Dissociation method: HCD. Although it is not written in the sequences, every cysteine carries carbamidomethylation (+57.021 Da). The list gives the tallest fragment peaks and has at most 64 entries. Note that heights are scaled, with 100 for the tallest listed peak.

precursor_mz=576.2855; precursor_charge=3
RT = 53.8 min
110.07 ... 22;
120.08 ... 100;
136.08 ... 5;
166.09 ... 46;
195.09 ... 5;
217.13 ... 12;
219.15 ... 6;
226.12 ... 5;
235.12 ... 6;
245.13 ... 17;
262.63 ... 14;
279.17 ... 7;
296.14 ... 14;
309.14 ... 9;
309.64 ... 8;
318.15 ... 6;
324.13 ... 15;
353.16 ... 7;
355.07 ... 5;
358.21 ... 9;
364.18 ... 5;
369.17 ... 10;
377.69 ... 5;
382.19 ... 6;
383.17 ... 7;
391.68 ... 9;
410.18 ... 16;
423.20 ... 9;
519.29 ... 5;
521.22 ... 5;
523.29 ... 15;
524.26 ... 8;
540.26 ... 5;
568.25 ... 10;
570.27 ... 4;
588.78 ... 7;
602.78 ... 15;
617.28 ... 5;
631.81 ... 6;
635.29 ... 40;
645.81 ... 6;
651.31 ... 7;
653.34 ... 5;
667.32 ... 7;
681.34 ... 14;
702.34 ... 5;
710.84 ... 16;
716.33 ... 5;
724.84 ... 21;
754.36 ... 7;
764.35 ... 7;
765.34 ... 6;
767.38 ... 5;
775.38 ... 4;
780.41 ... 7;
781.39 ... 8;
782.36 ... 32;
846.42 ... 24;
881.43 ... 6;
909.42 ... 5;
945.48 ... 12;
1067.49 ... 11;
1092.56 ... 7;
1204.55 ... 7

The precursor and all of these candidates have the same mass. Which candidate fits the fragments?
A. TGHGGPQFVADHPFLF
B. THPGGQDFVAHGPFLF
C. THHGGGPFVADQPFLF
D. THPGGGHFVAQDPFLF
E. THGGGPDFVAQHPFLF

A, namely TGHGGPQFVADHPFLF.

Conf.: 0.99
Peaks accounted for:
110.07	imm H
120.08	imm F
166.09	y1+
195.09	GH internal
217.13	PF-CO internal
226.12	PQ internal
235.12	HP internal
245.13	PF internal
279.17	y2+
296.14	b3+
309.14	b7-H2O++
309.64	b7-NH3++
318.15	b7++
324.13	ADH internal
353.16	b4+
358.21	PFL internal
382.19	a5+
383.17	b8-NH3++
391.68	b8++
410.18	b5+
423.20	VADH internal
523.29	y4+
602.78	b12++
617.28	b7-H2O+
635.29	b7+
651.31	b13++
716.33	b14-NH3++
724.84	b14++
754.36	a8+
764.35	b8-H2O+
775.38	y6+
781.39	b15++
782.36	b8+
846.42	y7+
881.43	b9+
945.48	y8+
1067.49	b11+
1092.56	y9+
1204.55	b12+